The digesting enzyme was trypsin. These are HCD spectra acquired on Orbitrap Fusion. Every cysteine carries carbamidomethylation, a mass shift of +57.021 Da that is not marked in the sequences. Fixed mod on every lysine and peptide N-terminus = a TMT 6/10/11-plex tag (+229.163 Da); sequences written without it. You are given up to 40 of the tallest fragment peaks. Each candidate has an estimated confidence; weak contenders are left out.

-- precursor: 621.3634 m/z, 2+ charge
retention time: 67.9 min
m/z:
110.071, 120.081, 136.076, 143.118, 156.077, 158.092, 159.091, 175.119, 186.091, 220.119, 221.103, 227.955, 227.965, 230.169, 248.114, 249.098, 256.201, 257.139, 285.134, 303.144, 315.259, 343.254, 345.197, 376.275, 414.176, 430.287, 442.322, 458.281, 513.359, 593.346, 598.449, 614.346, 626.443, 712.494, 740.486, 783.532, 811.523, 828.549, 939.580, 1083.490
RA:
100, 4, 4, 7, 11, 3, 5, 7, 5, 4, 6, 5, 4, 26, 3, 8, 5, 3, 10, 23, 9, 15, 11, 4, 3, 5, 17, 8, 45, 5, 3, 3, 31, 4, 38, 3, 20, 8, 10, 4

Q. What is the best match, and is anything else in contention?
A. IVALNAQHF - 99%

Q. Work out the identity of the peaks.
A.
110.071 → imm. H
120.081 → imm. F
230.169 → intact tag
285.134 → y2-H2O
303.144 → y2
315.259 → a1
343.254 → b1
414.176 → y3-NH3
442.322 → b2
513.359 → b3
598.449 → a4
626.443 → b4
712.494 → a5
740.486 → b5
783.532 → a6
811.523 → b6
939.580 → b7

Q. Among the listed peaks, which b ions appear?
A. b1, b2, b3, b4, b5, b6 and b7.

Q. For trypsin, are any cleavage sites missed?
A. No missed cleavages.

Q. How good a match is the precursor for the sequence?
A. The error is -0.7 ppm, given a calculated m/z of 621.3638.

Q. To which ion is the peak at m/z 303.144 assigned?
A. The identity of the m/z 303.144 peak is y2: the last 2 residues (HF), charge 1+.